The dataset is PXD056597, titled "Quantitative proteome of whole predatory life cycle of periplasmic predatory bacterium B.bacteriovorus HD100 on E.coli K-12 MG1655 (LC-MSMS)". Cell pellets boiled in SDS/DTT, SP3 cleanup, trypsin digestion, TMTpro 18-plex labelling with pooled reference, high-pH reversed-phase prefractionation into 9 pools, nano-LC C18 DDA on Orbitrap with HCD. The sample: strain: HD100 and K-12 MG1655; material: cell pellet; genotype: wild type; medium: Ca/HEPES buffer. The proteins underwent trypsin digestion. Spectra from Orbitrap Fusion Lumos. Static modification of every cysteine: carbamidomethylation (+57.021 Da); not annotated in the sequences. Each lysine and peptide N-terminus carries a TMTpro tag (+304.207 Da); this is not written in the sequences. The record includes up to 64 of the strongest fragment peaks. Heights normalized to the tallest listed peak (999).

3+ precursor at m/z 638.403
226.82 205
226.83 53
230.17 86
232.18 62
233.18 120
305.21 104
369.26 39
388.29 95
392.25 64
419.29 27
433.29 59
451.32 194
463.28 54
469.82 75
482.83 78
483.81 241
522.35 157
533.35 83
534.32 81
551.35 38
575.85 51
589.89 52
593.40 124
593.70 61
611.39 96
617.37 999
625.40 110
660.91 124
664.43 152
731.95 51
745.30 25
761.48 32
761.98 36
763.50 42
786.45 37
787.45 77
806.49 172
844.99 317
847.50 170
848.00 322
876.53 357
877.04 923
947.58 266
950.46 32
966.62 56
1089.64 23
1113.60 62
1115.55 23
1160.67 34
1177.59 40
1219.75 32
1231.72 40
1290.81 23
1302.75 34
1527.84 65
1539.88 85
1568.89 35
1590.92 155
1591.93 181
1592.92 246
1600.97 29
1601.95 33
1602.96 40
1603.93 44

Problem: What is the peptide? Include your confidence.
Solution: SAAKPSVAAAK (near certain, 99%)

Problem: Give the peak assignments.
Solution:
947.58 y7+
483.81 b4++
451.32 y1+
522.35 y2+
664.43 y4+
593.40 y3+
660.91 b8++
305.21 tag ion
534.32 b3+
392.25 b1+
966.62 b4+
463.28 b2+
575.85 b6++
731.95 b10++
763.50 y5+
761.98 y10++ iso1
761.48 y10++

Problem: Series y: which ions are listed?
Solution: y1, y2, y3, y4, y5, y7 and y10.